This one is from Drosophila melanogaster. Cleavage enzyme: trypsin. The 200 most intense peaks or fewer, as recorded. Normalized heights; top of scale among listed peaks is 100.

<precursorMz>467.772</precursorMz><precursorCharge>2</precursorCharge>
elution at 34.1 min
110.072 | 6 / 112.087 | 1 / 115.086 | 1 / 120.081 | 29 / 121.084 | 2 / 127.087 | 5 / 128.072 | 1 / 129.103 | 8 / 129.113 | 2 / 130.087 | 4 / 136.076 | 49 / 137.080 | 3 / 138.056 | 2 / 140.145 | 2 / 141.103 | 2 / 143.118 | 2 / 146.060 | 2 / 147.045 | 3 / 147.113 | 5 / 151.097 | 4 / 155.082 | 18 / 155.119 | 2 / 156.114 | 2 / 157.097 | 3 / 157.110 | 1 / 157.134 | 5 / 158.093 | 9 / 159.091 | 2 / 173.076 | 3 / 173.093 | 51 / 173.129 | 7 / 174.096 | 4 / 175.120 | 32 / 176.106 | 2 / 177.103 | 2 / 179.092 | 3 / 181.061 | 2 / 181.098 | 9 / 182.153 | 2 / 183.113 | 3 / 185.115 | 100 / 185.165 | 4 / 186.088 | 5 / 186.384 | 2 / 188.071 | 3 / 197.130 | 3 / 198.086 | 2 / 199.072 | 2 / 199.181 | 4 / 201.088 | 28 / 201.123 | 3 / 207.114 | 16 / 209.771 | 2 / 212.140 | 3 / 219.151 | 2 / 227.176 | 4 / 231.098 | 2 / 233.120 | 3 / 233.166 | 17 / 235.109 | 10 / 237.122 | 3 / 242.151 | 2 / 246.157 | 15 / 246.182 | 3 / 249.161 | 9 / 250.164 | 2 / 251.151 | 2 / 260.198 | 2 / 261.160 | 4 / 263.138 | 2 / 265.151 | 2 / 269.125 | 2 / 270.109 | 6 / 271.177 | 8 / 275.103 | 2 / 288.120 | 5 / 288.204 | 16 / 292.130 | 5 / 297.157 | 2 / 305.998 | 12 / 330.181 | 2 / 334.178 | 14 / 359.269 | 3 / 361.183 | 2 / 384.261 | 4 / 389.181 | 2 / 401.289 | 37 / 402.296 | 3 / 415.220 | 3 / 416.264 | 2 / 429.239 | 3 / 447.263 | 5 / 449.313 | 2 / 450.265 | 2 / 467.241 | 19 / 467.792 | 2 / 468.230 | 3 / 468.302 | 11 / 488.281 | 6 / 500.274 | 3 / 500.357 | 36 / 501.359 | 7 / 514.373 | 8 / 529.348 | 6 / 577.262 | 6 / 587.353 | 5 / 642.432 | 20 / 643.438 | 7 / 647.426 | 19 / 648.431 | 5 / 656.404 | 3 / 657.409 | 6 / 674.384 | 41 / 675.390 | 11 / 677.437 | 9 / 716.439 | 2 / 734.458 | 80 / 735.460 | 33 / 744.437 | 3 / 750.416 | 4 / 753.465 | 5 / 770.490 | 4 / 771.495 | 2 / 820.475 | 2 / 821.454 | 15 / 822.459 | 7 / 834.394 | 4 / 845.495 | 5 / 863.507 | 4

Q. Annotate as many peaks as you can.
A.
- 175.120: y1 +R
- 288.204: y2 +L
- 401.289: y3 +I
- 500.357: y4 +V
- 647.426: y5 +F
- 734.458: y6 +S
- 863.507: y7 +E
- 201.088: b2 +AE
- 288.120: b3 +S
- 157.110: y1-H2O
- 158.093: y1-NH3
- 271.177: y2-NH3
- 384.261: y3-NH3
- 845.495: y7-H2O
- 270.109: b3-H2O
- 173.093: a2
- 334.178: internal-SFV
- 447.263: internal-SFVI
- 112.087: R-NH3 immonium
- 120.081: F immonium
- 129.113: R immonium
- 121.084: F immonium iso1
- 174.096: a2 iso1
- 402.296: y3 iso1
- 501.359: y4 iso1
- 648.431: y5 iso1
- 735.460: y6 iso1

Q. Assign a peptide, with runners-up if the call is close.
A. AESFVILR
Reliability: almost certain, 99%
Alternative assignments: none in contention

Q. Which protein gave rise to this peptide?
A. Actin-related protein 2/3 complex subunit 4 (Arpc4, Q9VMH2), residues 98 to 105.

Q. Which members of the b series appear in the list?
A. b2 and b3.

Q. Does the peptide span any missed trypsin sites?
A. No missed cleavages.